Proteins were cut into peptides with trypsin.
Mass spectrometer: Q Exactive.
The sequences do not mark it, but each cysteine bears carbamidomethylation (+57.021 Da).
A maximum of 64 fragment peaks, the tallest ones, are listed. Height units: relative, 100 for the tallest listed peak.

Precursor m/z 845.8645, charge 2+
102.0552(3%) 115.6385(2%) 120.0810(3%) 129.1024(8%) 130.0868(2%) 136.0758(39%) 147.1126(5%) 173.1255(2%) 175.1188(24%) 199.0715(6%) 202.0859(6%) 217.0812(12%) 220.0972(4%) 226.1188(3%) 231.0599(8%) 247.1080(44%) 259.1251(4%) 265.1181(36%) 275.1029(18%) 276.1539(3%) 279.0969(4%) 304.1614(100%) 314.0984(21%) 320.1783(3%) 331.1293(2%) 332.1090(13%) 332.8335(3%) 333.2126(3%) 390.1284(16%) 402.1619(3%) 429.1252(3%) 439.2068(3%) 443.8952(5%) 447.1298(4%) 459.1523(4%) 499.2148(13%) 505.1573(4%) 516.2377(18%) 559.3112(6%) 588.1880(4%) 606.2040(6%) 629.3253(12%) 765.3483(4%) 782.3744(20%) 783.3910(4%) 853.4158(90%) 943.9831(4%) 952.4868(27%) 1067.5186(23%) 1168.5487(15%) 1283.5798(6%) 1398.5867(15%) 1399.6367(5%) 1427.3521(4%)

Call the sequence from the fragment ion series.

The precursor, m/z 845.8645 with charge state 2+, has neutral mass 1689.714 Da.

y ions read from the C-terminal end; the starting point is water plus a proton (19.018):
y1 175.1188: +156.1010 = R
y2 304.1614: +129.0426 = E
y4 516.2377: +212.0763 = a gap that fits D + P (order open)
y5 629.3253: +113.0876 = L/I
y6 782.3744: +153.0491 = H(+15.99)
y7 853.4158: +71.0414 = A
y8 952.4868: +99.0710 = V
y9 1067.5186: +115.0318 = D
y10 1168.5487: +101.0301 = T
y11 1283.5798: +115.0311 = D
End of the y ladder to MH+: 407.14 = an open gap

These singly charged ions give only part of the sequence: <407.14>DTDVAH[+15.9949]L<212.0763>ER. Any L could be I.

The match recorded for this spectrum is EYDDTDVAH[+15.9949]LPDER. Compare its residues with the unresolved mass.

407.14 = EYD (calculated 407.133)
212.0763 = PD (calculated 212.080)
The peptide's calculated mass is 1689.712 Da.

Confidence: 90%
Ion assignments: 175.12: y1; 304.16: y2; 516.24: y4; 629.33: y5; 782.37: y6; 853.42: y7; 952.49: y8; 1067.52: y9; 1168.55: y10; 1283.58: y11; 1398.59: y12; 402.16: y3-17; 499.21: y4-17; 765.35: y6-17; 275.10: b2-18; 390.13: b3-18; 505.16: b4-18; 606.20: b5-18; 102.06: a1; 265.12: a2; 199.07: internal-DT-18; 217.08: internal-DT; 231.06: internal-DD; 279.10: internal-YD; 314.10: internal-DDT-18; 332.11: internal-DDT; 136.08: immonium Y